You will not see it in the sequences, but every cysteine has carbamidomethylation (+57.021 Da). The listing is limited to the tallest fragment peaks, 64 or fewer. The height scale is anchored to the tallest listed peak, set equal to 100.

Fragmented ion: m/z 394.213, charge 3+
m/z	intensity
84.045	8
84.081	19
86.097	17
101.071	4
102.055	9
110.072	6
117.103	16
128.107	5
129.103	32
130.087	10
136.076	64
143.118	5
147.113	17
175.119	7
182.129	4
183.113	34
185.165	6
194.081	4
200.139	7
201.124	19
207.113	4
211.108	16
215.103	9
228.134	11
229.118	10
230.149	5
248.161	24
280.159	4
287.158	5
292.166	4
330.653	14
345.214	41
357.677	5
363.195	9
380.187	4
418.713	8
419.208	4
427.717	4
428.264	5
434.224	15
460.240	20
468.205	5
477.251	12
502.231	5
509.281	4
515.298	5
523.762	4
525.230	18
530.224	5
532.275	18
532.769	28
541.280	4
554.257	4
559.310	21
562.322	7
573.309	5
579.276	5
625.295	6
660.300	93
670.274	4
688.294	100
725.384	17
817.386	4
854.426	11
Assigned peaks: 84.045 immonium E-H2O; 84.081 immonium K-NH3; 101.071 immonium Q; 102.055 immonium E; 129.103 y1-H2O; 130.087 y1-NH3; 136.076 immonium Y; 147.113 y1; 200.139 a2; 211.108 b2-NH3; 228.134 b2; 230.149 y2-H2O; 248.161 y2; 363.195 y6²⁺; 418.713 y7-H2O²⁺; 427.717 y7²⁺; 434.224 y4; 477.251 y8²⁺; 532.275 y9-H2O²⁺; 532.769 y9-NH3²⁺; 541.280 y9²⁺; 562.322 y5; 725.384 y6; 854.426 y7
ID: VQVEYKGETK (confidence 99%)
Cleavages seen: 8 of 9; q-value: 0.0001; Observed mass: 1179.617 Da; Order not shown by the fragments: G7-E8

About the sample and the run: organism=Homo sapiens. Experimental condition: strain: MiaPaCa-2; material: cell lysate immunoprecipitate; genotype: GFP-NUPR1 overexpression; treatment: glucose starvation; time: 24 h; extract: anti-GFP immunoprecipitation (GFP-Trap). Cleaved with trypsin. Spectra from Q Exactive Plus, fragmentation method HCD.